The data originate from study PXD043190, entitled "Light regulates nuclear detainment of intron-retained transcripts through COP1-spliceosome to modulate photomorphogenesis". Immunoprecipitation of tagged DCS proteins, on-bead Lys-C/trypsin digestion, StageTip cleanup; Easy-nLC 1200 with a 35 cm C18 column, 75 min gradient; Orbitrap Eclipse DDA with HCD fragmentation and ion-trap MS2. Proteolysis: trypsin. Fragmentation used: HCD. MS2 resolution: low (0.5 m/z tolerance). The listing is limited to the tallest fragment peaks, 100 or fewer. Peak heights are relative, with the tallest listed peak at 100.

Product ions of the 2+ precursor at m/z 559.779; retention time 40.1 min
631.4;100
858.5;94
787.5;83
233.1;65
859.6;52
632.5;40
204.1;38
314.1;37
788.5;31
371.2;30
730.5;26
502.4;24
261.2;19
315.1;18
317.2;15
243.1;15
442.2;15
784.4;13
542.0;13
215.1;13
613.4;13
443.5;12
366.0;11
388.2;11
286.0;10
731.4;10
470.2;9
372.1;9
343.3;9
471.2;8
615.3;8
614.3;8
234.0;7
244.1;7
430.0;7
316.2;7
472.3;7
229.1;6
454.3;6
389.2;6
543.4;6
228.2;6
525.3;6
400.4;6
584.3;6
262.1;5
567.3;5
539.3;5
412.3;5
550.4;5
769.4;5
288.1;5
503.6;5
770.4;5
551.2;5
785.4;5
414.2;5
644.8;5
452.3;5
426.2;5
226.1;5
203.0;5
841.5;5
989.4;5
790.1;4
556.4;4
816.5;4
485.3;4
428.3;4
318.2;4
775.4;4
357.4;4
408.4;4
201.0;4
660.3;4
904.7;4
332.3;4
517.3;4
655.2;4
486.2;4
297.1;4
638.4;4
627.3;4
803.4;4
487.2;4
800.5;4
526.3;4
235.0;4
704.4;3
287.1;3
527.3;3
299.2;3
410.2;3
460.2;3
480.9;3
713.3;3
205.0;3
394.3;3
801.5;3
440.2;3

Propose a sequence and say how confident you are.
EMAGVENALGK
Estimated confidence: near certain

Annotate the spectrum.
{"y2": 204.1, "a2": 233.1, "b2-H2O": 243.1, "b2": 261.2, "b3-H2O": 314.1, "y3": 317.2, "y7 2+": 366.0, "b4-H2O": 371.2, "b4-H2O M+1": 372.1, "y4": 388.2, "b5-H2O": 470.2, "y5-NH3": 485.3, "y5": 502.4, "y5 M+1": 503.6, "y6-H2O": 613.4, "y6": 631.4, "y6 M+1": 632.5, "b7-H2O": 713.3, "y7": 730.5, "b7": 731.4, "y8-H2O": 769.4, "b8-H2O": 784.4, "y8": 787.5, "y8 M+1": 788.5, "y9-NH3": 841.5, "y9": 858.5, "y9 M+1": 859.6}